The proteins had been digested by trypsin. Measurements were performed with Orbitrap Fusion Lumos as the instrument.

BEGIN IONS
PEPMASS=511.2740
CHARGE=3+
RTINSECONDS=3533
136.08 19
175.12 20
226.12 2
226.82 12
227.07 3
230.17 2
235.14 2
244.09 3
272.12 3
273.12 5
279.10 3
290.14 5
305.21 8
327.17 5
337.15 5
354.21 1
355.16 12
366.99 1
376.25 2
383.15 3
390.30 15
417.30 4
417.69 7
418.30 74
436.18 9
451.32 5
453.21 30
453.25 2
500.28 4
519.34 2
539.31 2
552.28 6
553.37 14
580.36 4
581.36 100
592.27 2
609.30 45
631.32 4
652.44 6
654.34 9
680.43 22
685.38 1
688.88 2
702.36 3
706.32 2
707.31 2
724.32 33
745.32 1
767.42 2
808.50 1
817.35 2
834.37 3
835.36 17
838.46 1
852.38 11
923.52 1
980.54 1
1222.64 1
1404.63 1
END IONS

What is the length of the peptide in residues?
Peptide length = 10 residues.

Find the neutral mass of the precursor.
Subtract 1.00728 from the m/z and multiply the result by 3: 1530.800 Da.

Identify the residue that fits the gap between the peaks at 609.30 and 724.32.
Here the gap is 115.02, a match for aspartate (D) with its residue mass of 115.03.

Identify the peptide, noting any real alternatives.
(+304.21)-LYVQDGVYDR
Conf.: very strong

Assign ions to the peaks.
* 175.12 = y1
* 290.14 = y2
* 453.21 = y3
* 552.28 = y4
* 609.30 = y5
* 724.32 = y6
* 852.38 = y7
* 418.30 = b1
* 581.36 = b2
* 680.43 = b3
* 980.54 = b6
* 273.12 = y2-NH3
* 436.18 = y3-NH3
* 592.27 = y5-NH3
* 706.32 = y6-H2O
* 834.37 = y7-H2O
* 835.36 = y7-NH3
* 417.69 = y7-H2O++
* 390.30 = a1
* 553.37 = a2
* 652.44 = a3
* 244.09 = int QD
* 272.12 = int DGV
* 279.10 = int YD
* 136.08 = immonium Y
* 305.21 = tag ion

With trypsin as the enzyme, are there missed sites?
No missed cleavages.